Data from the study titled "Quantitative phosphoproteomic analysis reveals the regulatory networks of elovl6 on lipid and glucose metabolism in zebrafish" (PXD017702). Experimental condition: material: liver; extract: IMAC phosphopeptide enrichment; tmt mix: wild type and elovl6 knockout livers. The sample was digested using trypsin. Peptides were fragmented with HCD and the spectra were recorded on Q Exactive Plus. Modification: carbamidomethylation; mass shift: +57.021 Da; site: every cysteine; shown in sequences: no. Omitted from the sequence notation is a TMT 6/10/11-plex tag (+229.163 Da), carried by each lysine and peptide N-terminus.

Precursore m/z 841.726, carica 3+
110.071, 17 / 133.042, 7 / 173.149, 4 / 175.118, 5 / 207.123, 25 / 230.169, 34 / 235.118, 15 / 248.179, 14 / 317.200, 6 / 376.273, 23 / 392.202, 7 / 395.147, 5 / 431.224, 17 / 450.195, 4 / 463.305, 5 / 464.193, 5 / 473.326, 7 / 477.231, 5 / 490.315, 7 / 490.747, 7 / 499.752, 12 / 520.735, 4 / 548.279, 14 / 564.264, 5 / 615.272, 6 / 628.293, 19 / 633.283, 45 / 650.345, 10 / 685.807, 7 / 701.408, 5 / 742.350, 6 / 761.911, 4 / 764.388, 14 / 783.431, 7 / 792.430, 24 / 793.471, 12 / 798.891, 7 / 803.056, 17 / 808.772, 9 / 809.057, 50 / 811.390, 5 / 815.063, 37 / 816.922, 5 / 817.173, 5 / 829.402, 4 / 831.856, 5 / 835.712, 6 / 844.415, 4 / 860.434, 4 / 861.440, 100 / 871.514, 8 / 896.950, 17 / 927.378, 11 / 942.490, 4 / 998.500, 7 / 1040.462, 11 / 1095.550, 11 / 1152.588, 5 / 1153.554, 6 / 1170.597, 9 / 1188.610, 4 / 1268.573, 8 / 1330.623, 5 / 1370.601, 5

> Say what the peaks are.
376.273: y1+
490.315: y2+
650.345: y3+
764.388: y4+
861.440: y5+
431.224: y5++
998.500: y6+
499.752: y6++
1095.550: y7+
548.279: y7++
628.293: y8++
1370.601: y9+
685.807: y9++
742.350: y10++
798.891: y11++
896.950: y13++
317.200: b1+
477.231: b2+
564.264: b3+
927.378: b6+
1040.462: b7+
1153.554: b8+
1268.573: b9+
831.856: b12++
844.415: y5-NH3+
633.283: b4-H3PO4+
829.402: b6-H3PO4+
942.490: b7-H3PO4+
1170.597: b9-H3PO4+
1330.623: b10-H3PO4+
809.057: parent-H3PO4+++
835.712: parent-H2O+++
207.123: int PH-CO
235.118: int PH
395.147: int CPH
110.071: immonium H
133.042: immonium C(cam)
230.169: whole tag

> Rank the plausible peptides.
SCSS(ph)PVLIDCPHPNCNK - secure

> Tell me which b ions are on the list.
b1, b2, b3, b6, b7, b8, b9 and b12.

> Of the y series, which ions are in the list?
y1, y2, y3, y4, y5, y6, y7, y8, y9, y10, y11 and y13.

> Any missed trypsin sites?
It has none.